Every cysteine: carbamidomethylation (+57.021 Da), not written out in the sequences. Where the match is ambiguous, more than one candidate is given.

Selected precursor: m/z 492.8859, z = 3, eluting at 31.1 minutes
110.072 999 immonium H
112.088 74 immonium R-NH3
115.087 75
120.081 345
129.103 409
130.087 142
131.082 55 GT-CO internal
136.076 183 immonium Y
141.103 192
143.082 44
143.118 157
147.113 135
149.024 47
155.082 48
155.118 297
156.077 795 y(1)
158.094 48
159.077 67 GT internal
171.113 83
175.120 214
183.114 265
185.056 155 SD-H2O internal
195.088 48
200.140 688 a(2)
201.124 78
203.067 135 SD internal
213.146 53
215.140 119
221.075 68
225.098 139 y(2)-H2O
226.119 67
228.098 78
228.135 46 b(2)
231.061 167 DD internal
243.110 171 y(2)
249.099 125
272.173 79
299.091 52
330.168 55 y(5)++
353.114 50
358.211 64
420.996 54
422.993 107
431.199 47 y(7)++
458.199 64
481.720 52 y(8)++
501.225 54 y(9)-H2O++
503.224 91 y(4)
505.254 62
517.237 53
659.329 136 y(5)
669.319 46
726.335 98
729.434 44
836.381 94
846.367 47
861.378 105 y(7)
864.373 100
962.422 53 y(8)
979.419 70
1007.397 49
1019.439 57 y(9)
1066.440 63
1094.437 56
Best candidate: NIDDGTSDRPYSH (prob. 0.99)
Formula: C60H89N19O25
Calculated mass: 1475.6277 Da
Error: +5.5 ppm
Explained intensity: 50%
From protein: Large ribosomal subunit protein eL27 (RPL27, P61353)
Residues: 28-40
Species: Homo sapiens
Neutral mass: 1475.636 Da

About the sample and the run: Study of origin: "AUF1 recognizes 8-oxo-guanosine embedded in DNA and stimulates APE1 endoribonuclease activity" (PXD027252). The sample analysed here came from Homo sapiens. Conditions of this sample: treatment: bait: dsDNA with 8-oxo-riboG. Digestion: trypsin. The mass spectrometer used was Q Exactive, with HCD as the fragmentation method.